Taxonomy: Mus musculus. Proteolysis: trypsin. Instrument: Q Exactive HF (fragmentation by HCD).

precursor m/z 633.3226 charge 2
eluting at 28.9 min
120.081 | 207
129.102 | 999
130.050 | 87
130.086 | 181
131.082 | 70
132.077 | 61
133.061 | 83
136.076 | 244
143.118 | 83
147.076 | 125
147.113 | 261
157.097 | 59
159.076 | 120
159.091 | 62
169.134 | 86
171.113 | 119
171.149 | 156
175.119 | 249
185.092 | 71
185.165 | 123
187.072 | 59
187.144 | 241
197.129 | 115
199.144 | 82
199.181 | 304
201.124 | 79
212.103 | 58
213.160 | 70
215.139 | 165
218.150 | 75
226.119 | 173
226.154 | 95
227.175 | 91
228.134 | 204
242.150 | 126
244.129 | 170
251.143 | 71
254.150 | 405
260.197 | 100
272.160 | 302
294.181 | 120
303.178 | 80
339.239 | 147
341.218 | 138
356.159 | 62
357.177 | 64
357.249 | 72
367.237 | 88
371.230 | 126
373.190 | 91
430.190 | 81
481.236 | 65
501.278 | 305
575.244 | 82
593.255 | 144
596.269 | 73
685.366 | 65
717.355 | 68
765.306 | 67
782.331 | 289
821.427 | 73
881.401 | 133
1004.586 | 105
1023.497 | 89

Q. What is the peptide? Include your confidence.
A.
- IGTLVGEDKYGN - confident

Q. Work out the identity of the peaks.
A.
  133.061 y1
  136.076 immonium Y
  143.118 a2
  171.113 b2
  254.150 b3-H2O
  272.160 b3
  367.237 b4-H2O
  371.230 internal-GTLV
  430.190 internal-GEDK
  481.236 y4
  596.269 y5
  765.306 y7-NH3
  782.331 y7
  881.401 y8

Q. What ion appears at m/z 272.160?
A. At m/z 272.160: b3, corresponding to the first 3 residues (IGT), charge 1+.

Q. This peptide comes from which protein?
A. NADH dehydrogenase [ubiquinone] 1 alpha subcomplex subunit 12 (Ndufa12, Q7TMF3), residues 35 to 46.

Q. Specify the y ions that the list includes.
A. y1, y4, y5, y7 and y8.